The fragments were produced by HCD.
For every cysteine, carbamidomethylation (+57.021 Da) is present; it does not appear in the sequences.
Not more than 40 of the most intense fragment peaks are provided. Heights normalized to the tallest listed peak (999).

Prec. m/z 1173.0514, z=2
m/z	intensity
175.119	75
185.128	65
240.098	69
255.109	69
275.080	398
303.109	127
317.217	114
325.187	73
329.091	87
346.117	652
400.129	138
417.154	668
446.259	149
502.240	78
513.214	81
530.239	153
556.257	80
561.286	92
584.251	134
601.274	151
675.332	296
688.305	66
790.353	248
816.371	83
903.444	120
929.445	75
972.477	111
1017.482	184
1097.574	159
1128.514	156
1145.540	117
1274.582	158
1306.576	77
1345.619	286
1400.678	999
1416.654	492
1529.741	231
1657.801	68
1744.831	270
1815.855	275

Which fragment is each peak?
- y3 +GLK, 317.217
- y4 +E, 446.259
- y5 +D, 561.286
- y6 +N, 675.332
- y7 +D, 790.353
- y8 +L, 903.444
- y9 +N, 1017.482
- y10 +Q, 1145.540
- y11 +E, 1274.582
- y12 +A, 1345.619
- y13 +A, 1416.654
- y14 +I, 1529.741
- y15 +Q, 1657.801
- y16 +S, 1744.831
- y17 +A, 1815.855
- b2 +NC, 275.080
- b3 +A, 346.117
- b4 +A, 417.154
- b5 +L, 530.239
- b6 +A, 601.274
- b7 +S, 688.305
- b8 +Q, 816.371
- b9 +I, 929.445
- y10-NH3, 1128.514
- b3-NH3, 329.091
- b4-NH3, 400.129
- b5-NH3, 513.214
- b6-NH3, 584.251
- a5, 502.240
- internal AL, 185.128
- internal CAA, 303.109

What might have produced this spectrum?
NCAALASQIAAEQNLDNDEGLK
P(correct): 99%
Competing matches: none in contention

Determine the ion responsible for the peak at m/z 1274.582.
At m/z 1274.582 the ion is y11, which denotes the last 11 residues (EQNLDNDEGLK), charge 1+.

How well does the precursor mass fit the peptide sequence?
The calculated value is m/z 1173.0555, and the resulting error is -3.5 ppm.